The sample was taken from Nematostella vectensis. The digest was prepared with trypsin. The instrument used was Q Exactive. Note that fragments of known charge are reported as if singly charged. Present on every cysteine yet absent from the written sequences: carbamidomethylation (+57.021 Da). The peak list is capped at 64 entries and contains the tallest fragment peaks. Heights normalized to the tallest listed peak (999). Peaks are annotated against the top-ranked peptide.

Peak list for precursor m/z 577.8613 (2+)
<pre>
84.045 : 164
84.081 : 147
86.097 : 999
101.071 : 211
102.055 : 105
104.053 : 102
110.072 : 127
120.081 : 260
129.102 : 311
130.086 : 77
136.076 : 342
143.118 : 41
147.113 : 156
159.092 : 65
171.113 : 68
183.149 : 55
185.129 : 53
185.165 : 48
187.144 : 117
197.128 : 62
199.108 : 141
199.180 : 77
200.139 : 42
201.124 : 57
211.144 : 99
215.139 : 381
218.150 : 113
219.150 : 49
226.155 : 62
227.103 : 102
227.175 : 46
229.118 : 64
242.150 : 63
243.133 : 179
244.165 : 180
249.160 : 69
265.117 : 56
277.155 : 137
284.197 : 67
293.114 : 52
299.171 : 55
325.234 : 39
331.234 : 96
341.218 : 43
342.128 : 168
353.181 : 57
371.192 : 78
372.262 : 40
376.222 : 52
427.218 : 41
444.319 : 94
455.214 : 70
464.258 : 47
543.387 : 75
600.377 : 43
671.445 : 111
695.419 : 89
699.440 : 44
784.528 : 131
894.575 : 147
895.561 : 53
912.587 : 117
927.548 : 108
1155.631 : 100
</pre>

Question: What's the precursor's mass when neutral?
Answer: The calculation (m/z − 1.00728) × 2 returns 1153.708 Da.

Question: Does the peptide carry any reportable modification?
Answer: No reportable modification.

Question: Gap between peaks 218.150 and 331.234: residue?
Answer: The spacing of 113.084 matches leucine or isoleucine (L/I), whose residue mass is 113.084.

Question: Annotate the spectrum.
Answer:
147.113 y(1) +K
218.150 y(2) +A
331.234 y(3) +L
444.319 y(4) +L
543.387 y(5) +V
671.445 y(6) +Q
784.528 y(7) +L
912.587 y(8) +Q
243.133 b(2) +LE
371.192 b(3) +Q
129.102 y(1)-H2O
130.086 y(1)-NH3
200.139 y(2)-H2O
201.124 y(2)-NH3
895.561 y(8)-NH3
353.181 b(3)-H2O
215.139 a(2)
341.218 int. LQV
84.045 imm E-H2O
84.081 imm K-NH3
86.097 imm L/I
101.071 imm Q
102.055 imm E

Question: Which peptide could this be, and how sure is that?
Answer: {"LEQLQVLLAK": "almost certain"}

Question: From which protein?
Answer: Tudor domain-containing protein (NEMVEDRAFT_v1g246510, A7SP53), residues 766 to 775.